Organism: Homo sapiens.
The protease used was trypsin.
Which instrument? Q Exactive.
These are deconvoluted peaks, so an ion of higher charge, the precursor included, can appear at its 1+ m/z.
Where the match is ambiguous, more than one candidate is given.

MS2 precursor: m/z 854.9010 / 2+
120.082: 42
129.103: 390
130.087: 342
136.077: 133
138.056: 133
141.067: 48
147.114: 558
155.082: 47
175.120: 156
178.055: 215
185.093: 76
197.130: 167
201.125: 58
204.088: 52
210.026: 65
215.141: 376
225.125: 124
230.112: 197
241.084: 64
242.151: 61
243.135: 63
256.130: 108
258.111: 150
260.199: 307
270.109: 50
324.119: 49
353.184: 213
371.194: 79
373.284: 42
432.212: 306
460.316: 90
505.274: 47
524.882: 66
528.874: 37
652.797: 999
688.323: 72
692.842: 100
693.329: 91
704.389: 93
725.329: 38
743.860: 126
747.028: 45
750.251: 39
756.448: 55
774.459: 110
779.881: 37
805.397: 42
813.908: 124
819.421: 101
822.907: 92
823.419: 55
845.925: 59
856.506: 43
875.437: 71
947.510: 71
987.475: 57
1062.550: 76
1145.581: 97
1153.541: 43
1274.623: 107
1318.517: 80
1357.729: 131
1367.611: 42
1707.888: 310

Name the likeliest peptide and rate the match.
ELQEM(ox)DKDDESLIK
P(correct): 0.99
Alternative assignments: none

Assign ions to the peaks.
129.10: y1-H2O
130.09: y1-NH3
147.11: y1
215.14: a2
225.13: b2-H2O
243.14: b2
260.20: y2
353.18: b3-H2O
371.19: b3
373.28: y3
460.32: y4
704.39: y6
725.33: y12-NH3^2+
819.42: y7
822.91: parent-CH4SO^2+
947.51: y8
1062.55: y9
1145.58: y10-CH4SO
1274.62: y11-CH4SO
1318.52: b11-H2O